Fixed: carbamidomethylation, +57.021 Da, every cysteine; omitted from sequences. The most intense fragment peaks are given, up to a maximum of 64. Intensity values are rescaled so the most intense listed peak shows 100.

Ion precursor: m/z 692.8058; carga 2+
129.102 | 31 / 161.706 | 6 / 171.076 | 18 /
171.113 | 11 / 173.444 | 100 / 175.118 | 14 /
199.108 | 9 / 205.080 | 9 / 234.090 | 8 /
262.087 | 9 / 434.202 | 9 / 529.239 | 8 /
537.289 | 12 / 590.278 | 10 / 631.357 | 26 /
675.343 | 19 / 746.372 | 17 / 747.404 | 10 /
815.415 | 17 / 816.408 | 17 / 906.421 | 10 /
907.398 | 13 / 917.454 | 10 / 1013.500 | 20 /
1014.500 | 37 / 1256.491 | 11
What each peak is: y2 (205.080), y6 (590.278), y11 (1256.491)
Peptide candidates:
1. KCEETFKEGAGE | strong, 90%
Calculated mass: 1383.5976 Da
Mass error: -0.4 ppm
Matched intensity: 6%
Backbone bonds with an ion: 3 of 11
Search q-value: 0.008
From protein: DUF1858 domain-containing protein (HMPREF0397_1696, D5RER1)
Protein positions: 381-392
Protein's organism: Fusobacterium nucleatum
Residues the ladder does not order: C2-F6, K7-A10, G11-E12

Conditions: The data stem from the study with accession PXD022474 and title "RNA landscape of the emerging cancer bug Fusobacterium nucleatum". The specimen is from Fusobacterium nucleatum subsp. nucleatum ATCC 23726. Conditions of this sample: strain: ATCC 23726. Proteins were subjected to digestion with trypsin. Run on Orbitrap Fusion, fragmented with HCD.